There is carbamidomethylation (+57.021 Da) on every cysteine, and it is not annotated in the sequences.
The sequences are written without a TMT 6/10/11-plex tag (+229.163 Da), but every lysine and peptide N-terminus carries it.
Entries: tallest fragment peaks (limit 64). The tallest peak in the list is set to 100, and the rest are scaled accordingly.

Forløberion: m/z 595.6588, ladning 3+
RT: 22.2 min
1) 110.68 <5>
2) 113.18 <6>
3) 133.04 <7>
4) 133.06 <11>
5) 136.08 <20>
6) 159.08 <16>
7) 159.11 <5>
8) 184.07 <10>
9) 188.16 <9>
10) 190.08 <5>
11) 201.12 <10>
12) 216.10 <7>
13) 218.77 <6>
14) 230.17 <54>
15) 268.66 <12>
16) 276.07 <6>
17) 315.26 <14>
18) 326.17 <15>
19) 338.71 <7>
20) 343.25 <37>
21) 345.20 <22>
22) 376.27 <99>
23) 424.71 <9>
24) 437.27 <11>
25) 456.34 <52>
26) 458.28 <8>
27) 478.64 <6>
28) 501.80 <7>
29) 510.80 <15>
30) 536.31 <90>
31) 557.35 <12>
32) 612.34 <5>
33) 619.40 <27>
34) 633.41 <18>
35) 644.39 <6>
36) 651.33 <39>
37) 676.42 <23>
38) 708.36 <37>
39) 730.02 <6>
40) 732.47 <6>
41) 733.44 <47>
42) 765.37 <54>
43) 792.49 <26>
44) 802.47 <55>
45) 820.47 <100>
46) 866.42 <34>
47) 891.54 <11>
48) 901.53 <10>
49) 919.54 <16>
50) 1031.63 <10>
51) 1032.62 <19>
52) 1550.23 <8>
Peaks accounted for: 376.27 (y1 +K); 536.31 (y2 +C); 268.66 (y2^2); 651.33 (y3 +N[Deamidated]); 326.17 (y3^2); 708.36 (y4 +G); 765.37 (y5 +G); 866.42 (y6 +T); 343.25 (b1 +I); 456.34 (b2 +I); 619.40 (b3 +Y); 676.42 (b4 +G); 733.44 (b5 +G); 820.47 (b6 +S); 919.54 (b7 +V); 424.71 (y6-18^2); 802.47 (b6-18); 901.53 (b7-18); 315.26 (a1); 891.54 (a7); 159.08 (internal TG); 201.12 (internal VT); 216.10 (internal TGG); 276.07 (internal N[Deamidated]C); 133.04 (imm. C(cam)); 136.08 (imm. Y); 230.17 (cleaved tag)
Peptide: IIYGGSVTGGN[Deamidated]CK
Estimated probability: 0.99
PTMs: deamidation on N11
Molecular formula: C72[13C]8H131N17[15N]2O24S
Calculated monoisotopic mass: 1783.9544 Da
Precursor mass error: +0.1 ppm
Matched intensity: 78%
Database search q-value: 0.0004
Measured neutral mass: 1783.955 Da

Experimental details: Organism of origin: Gallus gallus. Experimental condition: strain: specific-pathogen-free chicken; material: bursa of Fabricius; fraction: 5. Digest: trypsin. For these measurements the instrument was Q Exactive Plus and fragmentation was done by HCD.